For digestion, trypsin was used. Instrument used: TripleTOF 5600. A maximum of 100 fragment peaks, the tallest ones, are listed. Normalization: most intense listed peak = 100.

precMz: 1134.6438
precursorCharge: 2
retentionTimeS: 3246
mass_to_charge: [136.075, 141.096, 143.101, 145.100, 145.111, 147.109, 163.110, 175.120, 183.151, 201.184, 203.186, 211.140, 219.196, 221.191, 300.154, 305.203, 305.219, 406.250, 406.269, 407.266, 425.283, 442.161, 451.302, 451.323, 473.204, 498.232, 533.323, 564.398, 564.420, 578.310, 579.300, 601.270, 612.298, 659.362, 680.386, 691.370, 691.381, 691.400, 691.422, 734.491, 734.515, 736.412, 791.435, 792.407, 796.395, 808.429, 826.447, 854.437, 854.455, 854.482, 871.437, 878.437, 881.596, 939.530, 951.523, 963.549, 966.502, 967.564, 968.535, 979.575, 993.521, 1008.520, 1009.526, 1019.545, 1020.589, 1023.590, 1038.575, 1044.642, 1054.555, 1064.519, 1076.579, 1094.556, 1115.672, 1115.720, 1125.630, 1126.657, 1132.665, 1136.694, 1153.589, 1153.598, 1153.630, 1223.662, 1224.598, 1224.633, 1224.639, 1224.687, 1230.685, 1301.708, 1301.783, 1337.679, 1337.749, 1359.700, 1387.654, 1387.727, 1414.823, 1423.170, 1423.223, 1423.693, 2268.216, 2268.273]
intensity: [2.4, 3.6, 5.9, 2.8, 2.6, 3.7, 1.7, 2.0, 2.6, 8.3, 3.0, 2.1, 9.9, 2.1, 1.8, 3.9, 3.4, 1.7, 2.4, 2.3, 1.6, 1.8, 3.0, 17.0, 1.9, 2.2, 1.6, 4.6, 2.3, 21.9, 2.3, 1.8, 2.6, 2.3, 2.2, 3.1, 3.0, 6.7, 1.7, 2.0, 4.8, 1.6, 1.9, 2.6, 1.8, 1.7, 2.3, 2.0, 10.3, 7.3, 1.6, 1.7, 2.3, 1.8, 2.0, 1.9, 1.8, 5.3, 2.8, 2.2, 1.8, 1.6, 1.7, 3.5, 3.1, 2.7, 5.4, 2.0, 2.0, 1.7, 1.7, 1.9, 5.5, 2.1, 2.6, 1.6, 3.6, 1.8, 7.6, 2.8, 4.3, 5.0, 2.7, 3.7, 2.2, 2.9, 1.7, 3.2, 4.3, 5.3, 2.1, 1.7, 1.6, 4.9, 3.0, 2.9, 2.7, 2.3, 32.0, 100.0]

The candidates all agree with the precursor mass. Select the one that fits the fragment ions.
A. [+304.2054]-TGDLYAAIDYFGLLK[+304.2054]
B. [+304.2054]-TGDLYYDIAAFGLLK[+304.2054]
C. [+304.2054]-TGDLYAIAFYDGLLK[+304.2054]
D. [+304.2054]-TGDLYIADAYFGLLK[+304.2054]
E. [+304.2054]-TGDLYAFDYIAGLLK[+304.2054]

Option D. For the b and y ions, the match counts are 10 for A, 8 for B, 9 for C, 14 for D and 7 for E.

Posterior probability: 0.99
Interpreted peaks:
2268.273 → p
578.310 → b3
451.323 → y1
854.455 → b5
691.400 → b4
1115.672 → y7
1038.575 → b7
1387.727 → b10
734.515 → y4
564.398 → y2
1414.823 → y10
1153.598 → b8
1125.630 → p-H2O 2+
136.075 → immonium Y
1224.639 → b9
1044.642 → y6
300.154 → internal IAD
1359.700 → a10
1230.685 → y8